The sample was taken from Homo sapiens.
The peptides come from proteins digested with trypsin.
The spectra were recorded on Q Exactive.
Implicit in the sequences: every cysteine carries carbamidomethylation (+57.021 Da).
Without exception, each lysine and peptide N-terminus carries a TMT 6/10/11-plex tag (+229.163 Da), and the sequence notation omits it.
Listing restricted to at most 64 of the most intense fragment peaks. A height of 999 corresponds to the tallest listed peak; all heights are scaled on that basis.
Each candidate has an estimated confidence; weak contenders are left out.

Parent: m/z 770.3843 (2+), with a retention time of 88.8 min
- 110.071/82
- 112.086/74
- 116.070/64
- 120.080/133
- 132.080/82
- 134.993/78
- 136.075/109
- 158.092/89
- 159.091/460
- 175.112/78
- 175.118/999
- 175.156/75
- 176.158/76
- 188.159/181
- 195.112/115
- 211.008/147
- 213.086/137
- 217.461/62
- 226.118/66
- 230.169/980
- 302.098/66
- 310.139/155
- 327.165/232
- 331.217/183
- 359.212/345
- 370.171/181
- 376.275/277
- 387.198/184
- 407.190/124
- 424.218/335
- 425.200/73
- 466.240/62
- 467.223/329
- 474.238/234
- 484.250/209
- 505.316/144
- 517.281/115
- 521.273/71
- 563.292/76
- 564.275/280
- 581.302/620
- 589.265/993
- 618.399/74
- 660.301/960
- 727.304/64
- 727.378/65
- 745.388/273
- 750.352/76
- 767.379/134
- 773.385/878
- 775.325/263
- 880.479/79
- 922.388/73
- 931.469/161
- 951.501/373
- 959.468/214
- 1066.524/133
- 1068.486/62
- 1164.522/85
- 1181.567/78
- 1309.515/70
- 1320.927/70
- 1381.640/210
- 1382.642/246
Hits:
1. EDDALWPPPDR, 0.99
Modified residues: only the fixed ones | Elemental formula: C66[13C]4H103N16[15N]O22 | Monoisotopic mass: 1538.7568 Da | Precursor error: -1.8 ppm | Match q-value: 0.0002 | Order not fixed by the main ion series: P9-D10
Fragment assignments: 112.09 is imm(R-NH3), 158.09 is y1-NH3, 159.09 is imm(W), 175.12 is y1, 195.11 is internal PP, 213.09 is internal PD, 230.17 is whole tag, 302.10 is internal DDA, 310.14 is internal PPD, 331.22 is a1, 359.21 is b1, 370.17 is y3-NH3, 387.20 is y3, 407.19 is internal PPPD, 466.24 is y4-H2O, 467.22 is y4-NH3, 474.24 is b2, 484.25 is y4, 563.29 is y5-H2O, 564.28 is y5-NH3, 581.30 is y5, 589.27 is b3, 660.30 is b4, 745.39 is a5, 750.35 is y6-NH3, 767.38 is y6, 773.39 is b5, 931.47 is a6, 951.50 is y8, 959.47 is b6, 1066.52 is y9, 1164.52 is y10-NH3